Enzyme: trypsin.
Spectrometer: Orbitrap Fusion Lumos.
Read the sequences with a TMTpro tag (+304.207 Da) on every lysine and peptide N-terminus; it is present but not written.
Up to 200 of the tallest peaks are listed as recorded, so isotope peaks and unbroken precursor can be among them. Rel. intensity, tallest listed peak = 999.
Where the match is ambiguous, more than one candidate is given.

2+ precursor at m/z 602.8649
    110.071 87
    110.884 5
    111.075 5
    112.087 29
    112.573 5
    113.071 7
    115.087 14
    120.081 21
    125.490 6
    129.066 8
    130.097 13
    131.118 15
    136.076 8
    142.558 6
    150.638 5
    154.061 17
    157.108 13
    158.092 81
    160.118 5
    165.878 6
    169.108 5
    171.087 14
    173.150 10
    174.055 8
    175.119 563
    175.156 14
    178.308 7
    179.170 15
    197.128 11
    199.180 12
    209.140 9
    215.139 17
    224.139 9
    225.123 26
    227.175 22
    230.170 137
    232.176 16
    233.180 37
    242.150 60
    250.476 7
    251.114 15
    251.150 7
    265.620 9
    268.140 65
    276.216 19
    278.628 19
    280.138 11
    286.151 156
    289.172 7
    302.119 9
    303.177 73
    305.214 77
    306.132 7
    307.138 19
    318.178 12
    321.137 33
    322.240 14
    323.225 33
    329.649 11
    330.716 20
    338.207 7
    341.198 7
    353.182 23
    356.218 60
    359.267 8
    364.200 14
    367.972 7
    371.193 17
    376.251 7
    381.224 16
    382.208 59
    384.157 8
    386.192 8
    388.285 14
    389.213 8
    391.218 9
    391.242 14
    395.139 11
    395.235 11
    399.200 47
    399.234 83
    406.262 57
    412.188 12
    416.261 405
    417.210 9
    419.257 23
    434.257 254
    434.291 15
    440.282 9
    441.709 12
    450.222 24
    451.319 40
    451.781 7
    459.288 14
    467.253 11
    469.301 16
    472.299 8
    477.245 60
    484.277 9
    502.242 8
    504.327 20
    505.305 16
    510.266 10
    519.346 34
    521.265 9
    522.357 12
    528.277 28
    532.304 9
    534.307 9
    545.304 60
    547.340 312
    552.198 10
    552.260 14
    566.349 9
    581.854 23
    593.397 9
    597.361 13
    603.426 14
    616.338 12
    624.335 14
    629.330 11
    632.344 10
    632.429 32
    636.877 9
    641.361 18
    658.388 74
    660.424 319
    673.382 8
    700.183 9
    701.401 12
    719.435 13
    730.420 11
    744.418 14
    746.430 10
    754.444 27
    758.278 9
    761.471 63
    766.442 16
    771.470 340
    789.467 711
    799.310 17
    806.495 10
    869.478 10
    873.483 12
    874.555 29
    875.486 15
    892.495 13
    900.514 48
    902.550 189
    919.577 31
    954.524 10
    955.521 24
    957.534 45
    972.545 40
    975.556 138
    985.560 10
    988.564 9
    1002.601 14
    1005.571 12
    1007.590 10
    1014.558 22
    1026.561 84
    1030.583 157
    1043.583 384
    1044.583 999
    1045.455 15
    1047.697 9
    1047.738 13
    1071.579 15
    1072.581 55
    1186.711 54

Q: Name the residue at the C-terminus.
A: Arginine, R.

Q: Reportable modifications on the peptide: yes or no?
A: No, there is none to report.

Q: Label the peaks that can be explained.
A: 175.119 = y1 | 303.177 = y2 | 416.261 = y3 | 545.304 = y4 | 658.388 = y5 | 771.470 = y6 | 434.257 = b1 | 547.340 = b2 | 660.424 = b3 | 789.467 = b4 | 902.550 = b5 | 157.108 = y1-H2O | 158.092 = y1-NH3 | 286.151 = y2-NH3 | 399.234 = y3-NH3 | 528.277 = y4-NH3 | 641.361 = y5-NH3 | 754.444 = y6-NH3 | 406.262 = a1 | 519.346 = a2 | 632.429 = a3 | 761.471 = a4 | 874.555 = a5 | 199.180 = int. LL-CO | 227.175 = int. LL | 242.150 = int. LQ | 338.207 = int. LLE-H2O | 353.182 = int. ELQ-H2O | 356.218 = int. LLE | 371.193 = int. ELQ | 469.301 = int. LLEL | 484.277 = int. LELQ | 112.087 = R-NH3 immonium | 305.214 = tag ion

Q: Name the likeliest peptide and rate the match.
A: ELLELQR
Reliability: confident, 99%

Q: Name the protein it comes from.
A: Synemin (Synm, Q70IV5), residues 91 to 97.